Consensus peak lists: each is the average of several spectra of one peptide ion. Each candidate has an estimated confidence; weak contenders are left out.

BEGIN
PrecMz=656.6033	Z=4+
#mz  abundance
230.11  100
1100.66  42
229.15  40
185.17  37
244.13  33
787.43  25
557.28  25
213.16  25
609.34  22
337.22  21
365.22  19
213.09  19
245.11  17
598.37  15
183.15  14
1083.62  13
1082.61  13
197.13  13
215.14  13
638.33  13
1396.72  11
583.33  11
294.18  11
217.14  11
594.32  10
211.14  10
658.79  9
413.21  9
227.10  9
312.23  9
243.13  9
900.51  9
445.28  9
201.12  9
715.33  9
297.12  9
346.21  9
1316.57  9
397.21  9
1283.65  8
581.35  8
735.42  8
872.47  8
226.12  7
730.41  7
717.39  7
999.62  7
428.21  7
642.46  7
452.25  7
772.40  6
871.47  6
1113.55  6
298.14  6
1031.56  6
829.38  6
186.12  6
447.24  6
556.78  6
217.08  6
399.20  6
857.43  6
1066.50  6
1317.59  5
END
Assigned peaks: 346.21 (y3 +AQK) | 445.28 (y4 +V) | 730.41 (y7 +DAV) | 787.43 (y8 +G) | 900.51 (y9 +L) | 1031.56 (y10 +M) | 230.11 (b3 +SAA) | 1283.65 (b14) | 1396.72 (b15 +I) | 598.37 (y6-NH3)
Best candidate: SAAGFTLAGADHAIIPVMLGDAVVAQK - 90%
Mods: none; Calculated monoisotopic mass: 2622.3840 Da; Explained intensity: 23%; Cleavages seen: 9 of 26; Order taken from the database: S1-A3, G4-I14, P16-V17, D21-V23, A25-K27

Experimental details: Organism(s): Escherichia coli. Fragmentation was done with HCD.